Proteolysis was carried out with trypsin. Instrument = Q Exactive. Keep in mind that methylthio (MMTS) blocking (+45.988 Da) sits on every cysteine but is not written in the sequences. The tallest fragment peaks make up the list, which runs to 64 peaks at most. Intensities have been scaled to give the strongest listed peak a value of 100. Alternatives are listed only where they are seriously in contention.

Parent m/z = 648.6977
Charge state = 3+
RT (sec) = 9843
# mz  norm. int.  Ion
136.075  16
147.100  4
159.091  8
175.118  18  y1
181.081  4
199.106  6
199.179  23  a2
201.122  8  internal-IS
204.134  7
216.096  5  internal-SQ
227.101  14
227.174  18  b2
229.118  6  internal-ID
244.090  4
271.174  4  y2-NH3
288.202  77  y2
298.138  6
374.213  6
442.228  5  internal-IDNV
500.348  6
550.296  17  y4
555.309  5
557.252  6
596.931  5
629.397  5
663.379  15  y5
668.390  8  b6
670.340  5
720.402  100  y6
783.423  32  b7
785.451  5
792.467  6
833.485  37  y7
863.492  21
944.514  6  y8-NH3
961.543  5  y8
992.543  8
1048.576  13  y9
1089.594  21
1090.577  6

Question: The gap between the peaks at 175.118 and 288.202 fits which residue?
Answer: For a gap of 113.084, the match is leucine or isoleucine (L/I), with residue mass 113.084.

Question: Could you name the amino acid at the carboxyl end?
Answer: R, that is, arginine.

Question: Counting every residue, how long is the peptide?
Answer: Peptide length = 17 residues.

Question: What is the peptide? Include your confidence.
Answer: ILIDNVDISQLGLFDLR
Estimated confidence: almost certain

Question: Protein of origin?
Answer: Oligomycin resistance ATP-dependent permease YOR1 (YOR1, P53049), residues 1271 to 1287.

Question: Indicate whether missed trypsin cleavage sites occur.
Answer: It has none.

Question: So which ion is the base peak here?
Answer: The identity of the m/z 720.402 peak is y6: the last 6 residues (GLFDLR), charge 1+.